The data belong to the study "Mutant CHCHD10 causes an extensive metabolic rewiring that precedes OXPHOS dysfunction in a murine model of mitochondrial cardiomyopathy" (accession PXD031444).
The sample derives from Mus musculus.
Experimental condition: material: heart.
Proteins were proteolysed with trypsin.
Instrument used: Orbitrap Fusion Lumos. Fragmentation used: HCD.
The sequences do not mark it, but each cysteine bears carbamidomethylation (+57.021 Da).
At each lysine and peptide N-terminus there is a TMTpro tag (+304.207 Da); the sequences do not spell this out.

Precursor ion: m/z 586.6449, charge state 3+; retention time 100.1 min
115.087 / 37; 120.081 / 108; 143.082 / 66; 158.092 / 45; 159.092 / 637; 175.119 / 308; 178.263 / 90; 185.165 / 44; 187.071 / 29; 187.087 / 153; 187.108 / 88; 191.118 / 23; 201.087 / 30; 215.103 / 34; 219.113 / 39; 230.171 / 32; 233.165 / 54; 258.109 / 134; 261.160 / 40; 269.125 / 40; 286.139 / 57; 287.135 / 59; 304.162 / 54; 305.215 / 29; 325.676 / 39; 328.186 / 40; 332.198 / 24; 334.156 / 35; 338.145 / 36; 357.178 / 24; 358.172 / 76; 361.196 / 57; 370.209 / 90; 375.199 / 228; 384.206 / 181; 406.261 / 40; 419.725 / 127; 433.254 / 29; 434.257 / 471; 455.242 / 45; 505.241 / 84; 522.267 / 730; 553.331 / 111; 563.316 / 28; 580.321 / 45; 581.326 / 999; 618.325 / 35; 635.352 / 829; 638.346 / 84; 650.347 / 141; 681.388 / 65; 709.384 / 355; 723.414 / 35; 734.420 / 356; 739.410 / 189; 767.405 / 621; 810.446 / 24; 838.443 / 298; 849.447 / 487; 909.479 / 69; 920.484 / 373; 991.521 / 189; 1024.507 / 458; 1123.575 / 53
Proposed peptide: EFWAADVIFAER (prob. 0.99)
Explained intensity: 84%; Bonds covered: 11 of 11; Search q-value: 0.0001; Source protein: Histone-lysine N-methyltransferase Smyd1 (Smyd1, P97443); Observed mass: 1756.913 Da; Residues whose order the peaks leave open: none
Matched peaks:
581.326: b2
635.352: y5
522.267: y4
159.092: imm(W)
767.405: b3
849.447: y7
434.257: b1
1024.507: b6
920.484: y8
734.420: y6
175.119: y1
838.443: b4
375.199: y3
739.410: a3
991.521: y9
258.109: int AAD
553.331: a2
120.081: imm(F)
187.108: int DV-28
505.241: y4-17
358.172: y3-17
909.479: b5
143.082: int AA
287.135: y2-17
286.139: int ADV
304.162: y2
233.165: int IF-28
1123.575: b7
158.092: y1-17
406.261: a1
261.160: int IF
328.186: int DVI
219.113: int FA
115.087: int AA-28
334.156: int FW
618.325: y5-17
215.103: int DV
201.087: int AE
187.071: int AD
305.215: cleaved tag
563.316: b2-18
357.178: int AADV
332.198: int IFA
810.446: a4
191.118: int FA-28